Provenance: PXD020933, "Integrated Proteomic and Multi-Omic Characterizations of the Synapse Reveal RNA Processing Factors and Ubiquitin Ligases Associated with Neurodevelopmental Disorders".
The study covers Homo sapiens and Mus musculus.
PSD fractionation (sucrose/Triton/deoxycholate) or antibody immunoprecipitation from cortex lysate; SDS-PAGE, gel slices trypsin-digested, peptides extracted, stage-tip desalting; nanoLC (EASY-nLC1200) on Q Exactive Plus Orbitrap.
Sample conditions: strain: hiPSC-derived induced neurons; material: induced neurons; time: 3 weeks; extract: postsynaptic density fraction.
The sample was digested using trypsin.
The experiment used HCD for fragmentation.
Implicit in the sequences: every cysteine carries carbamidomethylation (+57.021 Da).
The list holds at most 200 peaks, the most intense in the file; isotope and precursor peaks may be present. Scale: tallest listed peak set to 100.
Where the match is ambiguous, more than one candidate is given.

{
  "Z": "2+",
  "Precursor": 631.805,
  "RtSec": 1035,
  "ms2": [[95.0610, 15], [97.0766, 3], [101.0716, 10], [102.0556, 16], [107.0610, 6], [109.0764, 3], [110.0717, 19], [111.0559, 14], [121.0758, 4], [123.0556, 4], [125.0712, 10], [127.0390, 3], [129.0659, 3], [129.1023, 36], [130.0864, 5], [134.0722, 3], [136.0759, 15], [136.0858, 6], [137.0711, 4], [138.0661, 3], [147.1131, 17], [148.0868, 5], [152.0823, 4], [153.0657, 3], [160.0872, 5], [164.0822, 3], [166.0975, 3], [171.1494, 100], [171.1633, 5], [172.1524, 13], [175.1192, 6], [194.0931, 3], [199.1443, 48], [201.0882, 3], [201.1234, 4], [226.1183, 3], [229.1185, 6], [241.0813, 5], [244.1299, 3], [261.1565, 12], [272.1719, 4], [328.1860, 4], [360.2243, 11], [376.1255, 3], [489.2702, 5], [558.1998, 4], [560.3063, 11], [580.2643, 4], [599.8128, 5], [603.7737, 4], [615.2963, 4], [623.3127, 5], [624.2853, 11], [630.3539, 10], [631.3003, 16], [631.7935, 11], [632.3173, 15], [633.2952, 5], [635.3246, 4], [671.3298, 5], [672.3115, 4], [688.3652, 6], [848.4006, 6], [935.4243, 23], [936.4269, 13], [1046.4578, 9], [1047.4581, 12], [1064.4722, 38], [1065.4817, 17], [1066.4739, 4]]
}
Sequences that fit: {"VVESCQAEVNK": "firm"}
Mods: only the fixed ones | Formula: C51H87N15O20S | Calculated monoisotopic mass: 1261.5973 Da | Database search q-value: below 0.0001 | Neutral mass: 1261.595 Da
Explained peaks: [(101.0716, "imm(Q)"), (102.0556, "imm(E)"), (129.1023, "y1-H2O"), (130.0864, "y1-NH3"), (147.1131, "y1"), (171.1494, "a2"), (172.1524, "a2 M+1"), (199.1443, "b2"), (201.0882, "AE internal"), (201.1234, "VE-CO internal"), (229.1185, "VE internal"), (244.1299, "y2-NH3"), (261.1565, "y2"), (328.1860, "b3"), (360.2243, "y3"), (489.2702, "y4"), (560.3063, "y5"), (671.3298, "y6-NH3"), (688.3652, "y6"), (848.4006, "y7"), (935.4243, "y8"), (936.4269, "y8 M+1"), (1046.4578, "y9-H2O"), (1047.4581, "y9-NH3"), (1064.4722, "y9"), (1065.4817, "y9 M+1")]